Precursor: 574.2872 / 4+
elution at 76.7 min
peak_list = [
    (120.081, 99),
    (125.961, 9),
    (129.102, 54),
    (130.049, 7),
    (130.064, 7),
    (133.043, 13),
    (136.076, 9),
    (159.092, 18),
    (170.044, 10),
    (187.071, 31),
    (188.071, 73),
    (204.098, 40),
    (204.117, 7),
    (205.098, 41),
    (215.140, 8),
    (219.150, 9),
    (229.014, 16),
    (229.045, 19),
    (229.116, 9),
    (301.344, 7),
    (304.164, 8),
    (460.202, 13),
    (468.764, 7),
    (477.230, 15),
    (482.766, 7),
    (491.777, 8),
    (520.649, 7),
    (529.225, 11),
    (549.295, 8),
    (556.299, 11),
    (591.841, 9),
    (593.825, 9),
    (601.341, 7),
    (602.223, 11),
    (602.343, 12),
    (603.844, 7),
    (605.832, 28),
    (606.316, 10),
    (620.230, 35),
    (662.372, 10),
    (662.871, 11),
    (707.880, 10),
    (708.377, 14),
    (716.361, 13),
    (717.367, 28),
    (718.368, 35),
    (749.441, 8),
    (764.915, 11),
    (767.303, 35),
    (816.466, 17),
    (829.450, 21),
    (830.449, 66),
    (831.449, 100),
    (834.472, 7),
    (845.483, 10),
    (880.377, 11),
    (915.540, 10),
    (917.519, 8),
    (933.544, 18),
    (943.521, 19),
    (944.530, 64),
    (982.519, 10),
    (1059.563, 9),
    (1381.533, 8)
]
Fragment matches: {"120.081": "immonium F", "205.098": "y1", "767.303": "b6", "620.230": "b5", "829.450": "y14-NH3²⁺", "159.092": "immonium W", "708.377": "y12²⁺ iso1", "460.202": "b4", "133.043": "immonium C(cam)", "880.377": "b7", "602.223": "b5-H2O", "707.880": "y12²⁺", "593.825": "y10²⁺", "749.441": "y6", "304.164": "y2"}
Proposed sequence: KSEDC[+57.0215]FILDHGKDGKIFVW
Posterior probability: 0.90
Modifications: carbamidomethylation on C5 | Precursor mass error: -0.2 ppm | Backbone bonds with an ion: 8 of 18 | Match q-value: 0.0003 | Source protein: Gelsolin (GSN, P06396) | Observed mass: 2293.120 Da | Order not shown by the fragments: K1-D4, L8-D9, H10-D13, G14-F17

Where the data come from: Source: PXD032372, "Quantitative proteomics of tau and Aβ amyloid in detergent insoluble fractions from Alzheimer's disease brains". Source species: Homo sapiens. Conditions of this sample: material: frontal cortex; clinical group: Alzheimer's disease. The enzyme used for digestion was Lys-N. The fragmentation method was HCD, and the measurements were made on Orbitrap Eclipse.